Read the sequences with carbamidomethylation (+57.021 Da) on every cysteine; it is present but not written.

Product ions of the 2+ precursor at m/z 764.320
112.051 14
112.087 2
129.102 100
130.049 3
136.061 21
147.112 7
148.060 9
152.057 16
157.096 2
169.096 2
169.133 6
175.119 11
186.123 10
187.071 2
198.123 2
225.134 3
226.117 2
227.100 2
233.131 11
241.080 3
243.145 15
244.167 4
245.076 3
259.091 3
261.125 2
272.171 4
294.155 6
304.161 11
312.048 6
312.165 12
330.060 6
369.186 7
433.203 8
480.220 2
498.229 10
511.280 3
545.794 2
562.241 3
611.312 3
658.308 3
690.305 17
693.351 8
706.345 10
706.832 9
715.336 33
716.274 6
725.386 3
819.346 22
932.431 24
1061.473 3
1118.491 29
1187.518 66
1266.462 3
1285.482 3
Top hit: GGKS(ph)GELEQEEER - 99%
Molecular formula: C57H95N18O29P; Calculated mass: 1526.6250 Da; Matched intensity: 53%; Bond coverage: 10 of 12; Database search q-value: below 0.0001; Neutral mass: 1526.625 Da
Fragment assignments:
- 1187.518: y10-H3PO4
- 715.336: precursor-H3PO4 2+
- 1118.491: y9
- 932.431: y7
- 819.346: y6
- 690.305: y5
- 243.145: b3
- 312.165: b4-H3PO4
- 175.119: y1
- 304.161: y2
- 186.123: int. GK
- 498.229: b6-H3PO4
- 433.203: y3
- 369.186: b5-H3PO4
- 1285.482: y10
- 241.080: int. EE-H2O
- 259.091: int. EE
- 562.241: y4
- 658.308: y11-H3PO4 2+
- 225.134: b3-H2O
- 611.312: b7-H3PO4
- 1061.473: y8
- 187.071: int. GE
- 112.087: imm. R-NH3
- 226.117: b3-NH3

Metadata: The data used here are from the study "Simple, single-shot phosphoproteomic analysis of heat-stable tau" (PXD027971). Species in the dataset: Macaca mulatta and Rattus norvegicus. Conditions of this sample: material: dorsolateral prefrontal cortex; time: 19.5 years of age; age group: aged, low tau phosphorylation; extract: heat-stable fraction, TiO2 phosphopeptide enrichment. Proteins were subjected to digestion with trypsin. The instrument in this experiment was Q Exactive.